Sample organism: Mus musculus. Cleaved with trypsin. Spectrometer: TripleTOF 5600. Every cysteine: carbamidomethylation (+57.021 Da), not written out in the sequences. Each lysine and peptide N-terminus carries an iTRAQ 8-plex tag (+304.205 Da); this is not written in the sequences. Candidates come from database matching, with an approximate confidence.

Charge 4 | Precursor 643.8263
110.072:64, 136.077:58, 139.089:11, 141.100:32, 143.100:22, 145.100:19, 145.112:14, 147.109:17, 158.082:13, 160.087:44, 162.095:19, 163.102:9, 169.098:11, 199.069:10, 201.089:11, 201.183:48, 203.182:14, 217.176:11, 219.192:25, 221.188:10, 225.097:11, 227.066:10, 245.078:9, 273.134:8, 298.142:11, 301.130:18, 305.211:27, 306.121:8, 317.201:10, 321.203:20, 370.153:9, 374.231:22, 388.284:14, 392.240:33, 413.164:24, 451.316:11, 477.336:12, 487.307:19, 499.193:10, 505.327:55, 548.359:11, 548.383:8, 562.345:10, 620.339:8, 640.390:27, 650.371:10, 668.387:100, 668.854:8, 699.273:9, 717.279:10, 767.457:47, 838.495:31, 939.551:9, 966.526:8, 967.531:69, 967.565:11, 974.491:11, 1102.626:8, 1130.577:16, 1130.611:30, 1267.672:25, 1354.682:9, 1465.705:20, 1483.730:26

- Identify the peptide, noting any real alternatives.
  SLYVAEYHSEPAEDEKP (prob. 99%)

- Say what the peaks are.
  * 110.072 = imm. H
* 136.077 = imm. Y
* 141.100 = int PA-CO
* 169.098 = int PA
* 225.097 = int HS
* 227.066 = int ED-H2O
* 245.078 = int ED
* 273.134 = int YH-CO
* 301.130 = int YH
* 305.211 = tag ion
* 392.240 = b1
* 413.164 = int PAED
* 477.336 = a2
* 505.327 = b2
* 562.345 = int EK
* 640.390 = a3
* 650.371 = b3-H2O
* 668.387 = b3
* 668.854 = b9-H2O++
* 767.457 = b4
* 838.495 = b5
* 967.531 = b6
* 974.491 = y6-H2O
* 1130.611 = b7
* 1267.672 = b8
* 1354.682 = b9
* 1465.705 = b10-H2O
* 1483.730 = b10

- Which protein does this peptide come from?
  Probable ATP-dependent RNA helicase DDX6 (Ddx6, P54823), residues 467 to 483.

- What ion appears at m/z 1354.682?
  The annotation at m/z 1354.682 is b9, which stands for the first 9 residues (SLYVAEYHS), charge 1+.

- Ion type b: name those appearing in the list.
  b1, b2, b3, b4, b5, b6, b7, b8, b9 and b10.

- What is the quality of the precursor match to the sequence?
  The m/z calculates to 643.8311, so the error is -7.5 ppm.